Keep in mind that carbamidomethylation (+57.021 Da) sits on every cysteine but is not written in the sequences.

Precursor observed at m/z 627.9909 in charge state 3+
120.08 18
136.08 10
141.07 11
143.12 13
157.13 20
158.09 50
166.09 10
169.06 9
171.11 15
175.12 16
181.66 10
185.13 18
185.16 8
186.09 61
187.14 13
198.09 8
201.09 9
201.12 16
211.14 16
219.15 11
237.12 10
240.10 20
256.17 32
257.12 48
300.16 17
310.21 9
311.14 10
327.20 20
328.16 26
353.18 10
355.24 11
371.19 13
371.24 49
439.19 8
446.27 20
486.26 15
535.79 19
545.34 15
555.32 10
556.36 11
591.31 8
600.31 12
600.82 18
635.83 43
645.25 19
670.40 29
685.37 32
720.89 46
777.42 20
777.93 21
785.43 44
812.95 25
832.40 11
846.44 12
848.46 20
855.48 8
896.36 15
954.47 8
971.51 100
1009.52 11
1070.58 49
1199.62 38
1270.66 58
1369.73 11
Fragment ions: 136.08 [imm(Y)], 157.13 [a2+], 158.09 [y1-NH3+], 175.12 [y1+], 185.13 [b2+], 256.17 [b3+], 446.27 [y4+], 545.34 [y5+], 846.44 [y8+]
Leading candidate: LAAGYTTTGSIDDAVASLR (probable)
PTMs: none; Formula: C80H132N22O30; Matched intensity: 14%; Bonds covered: 6 of 18; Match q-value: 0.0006; Organism: Mycobacterium tuberculosis
Probable second peptide in the scan: NAAALAVAEVWDNGKPVR (3+), giving 186.09 [b2+], 257.12 [b3+], 328.16 [b4+], 371.24 [y3+], 556.36 [y5+], 670.40 [y6+], 785.43 [y7+], 971.51 [y8+], 1070.58 [y9+], 1199.62 [y10+], 1270.66 [y11+], 1369.73 [y12+]

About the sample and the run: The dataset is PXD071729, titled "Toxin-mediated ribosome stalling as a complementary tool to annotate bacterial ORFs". The sample was taken from Mycobacterium tuberculosis H37Rv. For digestion, trypsin was used. Source instrument: Orbitrap Eclipse.